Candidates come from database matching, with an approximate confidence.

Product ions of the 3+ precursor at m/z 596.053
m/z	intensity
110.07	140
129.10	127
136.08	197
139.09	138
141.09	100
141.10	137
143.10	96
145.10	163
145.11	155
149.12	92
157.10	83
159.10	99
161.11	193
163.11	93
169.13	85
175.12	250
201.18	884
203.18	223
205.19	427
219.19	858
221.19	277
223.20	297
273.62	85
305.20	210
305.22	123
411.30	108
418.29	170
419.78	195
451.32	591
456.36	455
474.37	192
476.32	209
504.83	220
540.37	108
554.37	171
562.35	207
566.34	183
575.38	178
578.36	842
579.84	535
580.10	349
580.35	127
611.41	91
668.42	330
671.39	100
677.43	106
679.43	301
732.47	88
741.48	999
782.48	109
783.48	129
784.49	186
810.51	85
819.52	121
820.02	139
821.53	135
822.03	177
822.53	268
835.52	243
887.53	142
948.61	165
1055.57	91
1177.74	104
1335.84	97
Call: [iTRAQ8plex]-TK[iTRAQ8plex]LGVLDK[iTRAQ8plex] (prob. 99%)
Modified residues: an iTRAQ 8-plex tag on the N-terminus, an iTRAQ 8-plex tag on K2 and an iTRAQ 8-plex tag on K8
Backbone bonds with an ion: 6 of 7
Measured neutral mass: 1785.137 Da
Identified fragments:
110.07	140	unassigned
129.10	127	unassigned
136.08	197	unassigned
139.09	138	unassigned
141.09	100	unassigned
141.10	137	unassigned
143.10	96	unassigned
145.10	163	unassigned
145.11	155	unassigned
149.12	92	unassigned
157.10	83	unassigned
159.10	99	unassigned
161.11	193	unassigned
163.11	93	unassigned
169.13	85	unassigned
175.12	250	unassigned
201.18	884	unassigned
203.18	223	unassigned
205.19	427	unassigned
219.19	858	unassigned
221.19	277	unassigned
223.20	297	unassigned
273.62	85	unassigned
305.20	210	unassigned
305.22	123	whole tag
411.30	108	unassigned
418.29	170	unassigned
419.78	195	b2^2
451.32	591	y1
456.36	455	unassigned
474.37	192	unassigned
476.32	209	b3^2
504.83	220	b4^2
540.37	108	unassigned
554.37	171	b5^2
562.35	207	unassigned
566.34	183	y2
575.38	178	unassigned
578.36	842	unassigned
579.84	535	unassigned
580.10	349	unassigned
580.35	127	unassigned
611.41	91	unassigned
668.42	330	b7^2
671.39	100	unassigned
677.43	106	unassigned
679.43	301	y3
732.47	88	unassigned
741.48	999	unassigned
782.48	109	unassigned
783.48	129	unassigned
784.49	186	unassigned
810.51	85	unassigned
819.52	121	unassigned
820.02	139	unassigned
821.53	135	b2-NH3
822.03	177	unassigned
822.53	268	unassigned
835.52	243	y5
887.53	142	unassigned
948.61	165	y6
1055.57	91	unassigned
1177.74	104	unassigned
1335.84	97	b7

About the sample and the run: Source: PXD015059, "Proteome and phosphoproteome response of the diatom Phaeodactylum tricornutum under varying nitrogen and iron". Source species: Phaeodactylum tricornutum. Experimental condition: material: cells; fraction: fraction 2. MS instrument: LTQ Orbitrap Velos.